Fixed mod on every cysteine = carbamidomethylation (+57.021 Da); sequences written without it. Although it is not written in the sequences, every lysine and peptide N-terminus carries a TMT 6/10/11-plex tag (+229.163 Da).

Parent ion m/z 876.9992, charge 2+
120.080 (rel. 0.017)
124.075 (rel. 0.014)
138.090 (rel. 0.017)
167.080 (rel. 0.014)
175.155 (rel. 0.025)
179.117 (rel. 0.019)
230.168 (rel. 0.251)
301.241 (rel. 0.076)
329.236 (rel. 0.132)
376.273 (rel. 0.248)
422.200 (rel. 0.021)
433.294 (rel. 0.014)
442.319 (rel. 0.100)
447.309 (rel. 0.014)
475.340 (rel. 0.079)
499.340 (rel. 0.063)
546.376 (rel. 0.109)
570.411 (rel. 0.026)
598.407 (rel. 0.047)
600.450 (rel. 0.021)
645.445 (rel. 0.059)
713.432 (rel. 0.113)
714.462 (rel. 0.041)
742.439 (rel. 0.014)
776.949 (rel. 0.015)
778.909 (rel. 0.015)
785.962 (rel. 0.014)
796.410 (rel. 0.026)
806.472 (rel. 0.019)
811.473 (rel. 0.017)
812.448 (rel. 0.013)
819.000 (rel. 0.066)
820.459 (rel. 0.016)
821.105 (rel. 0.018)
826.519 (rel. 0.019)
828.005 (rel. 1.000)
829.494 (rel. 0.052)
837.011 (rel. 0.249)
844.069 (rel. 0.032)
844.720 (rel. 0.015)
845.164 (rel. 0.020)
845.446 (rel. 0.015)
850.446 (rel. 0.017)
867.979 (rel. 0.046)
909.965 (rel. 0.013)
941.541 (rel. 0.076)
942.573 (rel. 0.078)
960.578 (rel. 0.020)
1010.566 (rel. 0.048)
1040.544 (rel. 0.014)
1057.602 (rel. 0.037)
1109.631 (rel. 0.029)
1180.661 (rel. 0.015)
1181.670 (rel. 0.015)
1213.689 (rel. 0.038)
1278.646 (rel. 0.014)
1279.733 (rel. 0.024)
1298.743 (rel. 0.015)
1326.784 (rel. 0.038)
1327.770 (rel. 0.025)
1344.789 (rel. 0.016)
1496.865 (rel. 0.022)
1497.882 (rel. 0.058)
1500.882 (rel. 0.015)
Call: VLGVDLDS[Phospho]VAVK
Match confidence: 99%
Monoisotopic mass: 1751.9840 Da; Explained intensity: 76%; Cleavages seen: 11 of 11; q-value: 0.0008; Source protein: Ribosomal protein L11 methyltransferase (prmA, P45558); Position in protein: 202-213; Organism: Clostridium acetobutylicum
Ions assigned: y1 (376.273); y2 (475.340); y3 (546.376); y4 (645.445); y5 (812.448); y7 (1040.544); b1 (329.236); b2 (442.319); b3 (499.340); b4 (598.407); b5 (713.432); b6 (826.519); b7 (941.541); b10 (1278.646); y5-H3PO4 (714.462); y6-H3PO4 (829.494); y7-H3PO4 (942.573); y8-H3PO4 (1057.602); y10-H3PO4 (1213.689); y11-H3PO4 (1326.784); b8-H3PO4 (1010.566); b9-H3PO4 (1109.631); b10-H3PO4 (1180.661); b11-H3PO4 (1279.733); a1 (301.241); a4 (570.411); p-H3PO4²⁺ (828.005); p-H2O²⁺ (867.979); cleaved tag (230.168); b10-H3PO4 13C (1181.670)

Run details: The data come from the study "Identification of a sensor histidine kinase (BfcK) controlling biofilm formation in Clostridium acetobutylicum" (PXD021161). The origin of the sample is Clostridium acetobutylicum. Experimental condition: medium: P2 fermentation medium. Proteins were cut into peptides with trypsin. Spectra from Q Exactive, fragmentation method HCD.